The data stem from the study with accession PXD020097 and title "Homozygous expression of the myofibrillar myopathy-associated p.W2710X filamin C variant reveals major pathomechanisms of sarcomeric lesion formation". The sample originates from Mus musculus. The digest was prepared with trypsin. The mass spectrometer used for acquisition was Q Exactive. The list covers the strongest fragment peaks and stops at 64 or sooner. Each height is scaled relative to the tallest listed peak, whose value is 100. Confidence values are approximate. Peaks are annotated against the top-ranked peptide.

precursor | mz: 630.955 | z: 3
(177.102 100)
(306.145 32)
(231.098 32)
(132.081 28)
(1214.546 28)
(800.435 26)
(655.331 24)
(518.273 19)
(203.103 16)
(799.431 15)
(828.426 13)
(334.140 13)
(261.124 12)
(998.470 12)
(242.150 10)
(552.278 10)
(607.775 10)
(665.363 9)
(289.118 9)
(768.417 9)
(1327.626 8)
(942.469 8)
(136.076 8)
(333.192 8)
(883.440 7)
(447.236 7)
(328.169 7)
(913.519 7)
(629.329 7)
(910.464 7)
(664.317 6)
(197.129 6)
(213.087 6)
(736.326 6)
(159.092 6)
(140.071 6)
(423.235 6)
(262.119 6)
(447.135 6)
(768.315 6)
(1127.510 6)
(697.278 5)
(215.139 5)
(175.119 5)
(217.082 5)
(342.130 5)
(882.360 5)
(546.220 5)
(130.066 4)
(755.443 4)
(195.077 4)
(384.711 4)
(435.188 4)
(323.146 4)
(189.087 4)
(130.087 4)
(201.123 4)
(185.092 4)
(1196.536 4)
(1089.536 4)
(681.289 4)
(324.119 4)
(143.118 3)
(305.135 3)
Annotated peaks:
  333.192 y2
  447.236 y3
  518.273 y4
  655.331 y5
  328.169 y5^2
  768.417 y6
  384.711 y6^2
  883.440 y7
  998.470 y8
  1127.510 y9
  1214.546 y10
  607.775 y10^2
  1327.626 y11
  664.317 y11^2
  334.140 b2
  435.188 b3
  130.087 y1-17
  1196.536 y10-18
  546.220 b4-18
  177.102 a1
  306.145 a2
  189.087 internal SE-28
  201.123 internal IS
  203.103 internal ET-28
  213.087 internal ET-18
  217.082 internal SE
  231.098 internal ET
  323.146 internal HAN
  447.135 internal SEDD
  159.092 immonium W
Hits: {"[+57.0215]-FETEISEDDIHANWK": "65%", "FE[+57.0215]TEISEDDIHANWK": "10%"}
Observed mass: 1889.843 Da